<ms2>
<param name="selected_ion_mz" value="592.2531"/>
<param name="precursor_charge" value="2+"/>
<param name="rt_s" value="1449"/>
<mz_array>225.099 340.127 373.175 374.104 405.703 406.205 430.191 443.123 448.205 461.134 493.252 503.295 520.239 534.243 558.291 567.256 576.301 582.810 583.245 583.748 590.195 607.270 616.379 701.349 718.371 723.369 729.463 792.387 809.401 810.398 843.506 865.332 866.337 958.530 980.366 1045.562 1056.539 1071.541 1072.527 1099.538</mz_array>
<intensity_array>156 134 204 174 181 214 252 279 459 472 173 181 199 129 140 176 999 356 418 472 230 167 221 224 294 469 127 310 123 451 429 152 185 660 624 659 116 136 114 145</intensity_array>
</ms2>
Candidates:
- C[Pyro-carbamidomethyl]TESFKEDGK | 70%
- something unlisted | 30%
Matched peaks: 373.175 is int KED; 374.104 is b3; 405.703 is y7²⁺; 430.191 is y4-H2O; 443.123 is b4-H2O; 448.205 is y4; 461.134 is b4; 520.239 is int FKED; 558.291 is y5-H2O; 576.301 is y5; 583.245 is p-H2O²⁺; 583.748 is p-H2O²⁺ 13C; 590.195 is b5-H2O; 723.369 is y6; 792.387 is y7-H2O; 810.398 is y7; 865.332 is b7; 980.366 is b8

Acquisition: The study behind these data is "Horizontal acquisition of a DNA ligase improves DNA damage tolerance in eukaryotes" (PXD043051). The sample derives from Adineta vaga. Sample conditions: material: whole animal soluble protein extract. Enzyme used for proteolysis: trypsin. Which instrument? timsTOF Pro.